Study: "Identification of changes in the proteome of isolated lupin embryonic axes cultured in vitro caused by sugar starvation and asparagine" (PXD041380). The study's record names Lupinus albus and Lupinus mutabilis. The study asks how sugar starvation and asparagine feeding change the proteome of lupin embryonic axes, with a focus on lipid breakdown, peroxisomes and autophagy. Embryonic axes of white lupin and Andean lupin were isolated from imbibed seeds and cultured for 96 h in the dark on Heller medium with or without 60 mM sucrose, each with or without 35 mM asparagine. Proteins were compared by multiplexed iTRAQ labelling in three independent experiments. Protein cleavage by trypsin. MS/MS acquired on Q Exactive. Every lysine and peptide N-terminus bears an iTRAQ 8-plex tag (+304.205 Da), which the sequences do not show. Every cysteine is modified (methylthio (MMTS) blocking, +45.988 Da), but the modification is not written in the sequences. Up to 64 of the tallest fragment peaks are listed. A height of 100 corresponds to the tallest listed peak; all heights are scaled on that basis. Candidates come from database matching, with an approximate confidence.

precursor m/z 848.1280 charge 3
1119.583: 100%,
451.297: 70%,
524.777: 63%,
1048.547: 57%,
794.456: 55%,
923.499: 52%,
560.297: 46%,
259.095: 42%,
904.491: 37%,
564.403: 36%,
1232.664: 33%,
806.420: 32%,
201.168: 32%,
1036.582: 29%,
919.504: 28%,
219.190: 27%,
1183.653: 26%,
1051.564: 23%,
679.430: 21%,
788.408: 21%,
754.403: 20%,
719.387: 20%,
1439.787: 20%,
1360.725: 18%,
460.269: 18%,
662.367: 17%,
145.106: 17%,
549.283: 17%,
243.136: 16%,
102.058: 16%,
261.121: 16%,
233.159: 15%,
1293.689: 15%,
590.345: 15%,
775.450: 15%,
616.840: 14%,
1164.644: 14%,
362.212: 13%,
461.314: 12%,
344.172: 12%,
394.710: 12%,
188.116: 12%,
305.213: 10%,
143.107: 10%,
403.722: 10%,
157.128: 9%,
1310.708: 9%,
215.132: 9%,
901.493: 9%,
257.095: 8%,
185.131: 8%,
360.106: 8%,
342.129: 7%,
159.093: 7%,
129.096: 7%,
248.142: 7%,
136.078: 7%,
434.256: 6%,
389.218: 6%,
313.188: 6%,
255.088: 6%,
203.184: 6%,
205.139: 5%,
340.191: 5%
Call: GVEESLEALQFLENDLK (prob. 0.90)
Monoisotopic mass: 2541.3788 Da; Share of listed intensity explained: 32%; Cleavages seen: 10 of 16; Protein match: glutathione transferase (Lalb_Chr03g0042741, A0A6A5PFW6); Location: 127-143; Observed mass: 2541.362 Da; Order taken from the database: G1-E3, F11-N14, L16-K17
Annotation: 564.403 = y2; 679.430 = y3; 590.345 = b3; 719.387 = b4; 806.420 = b5; 919.504 = b6; 1048.547 = b7; 1119.583 = b8; 1232.664 = b9; 1360.725 = b10; 1293.689 = y8-NH3; 788.408 = b5-H2O; 901.493 = b6-H2O; 313.188 = internal ALQ; 389.218 = internal LQF; 305.213 = whole tag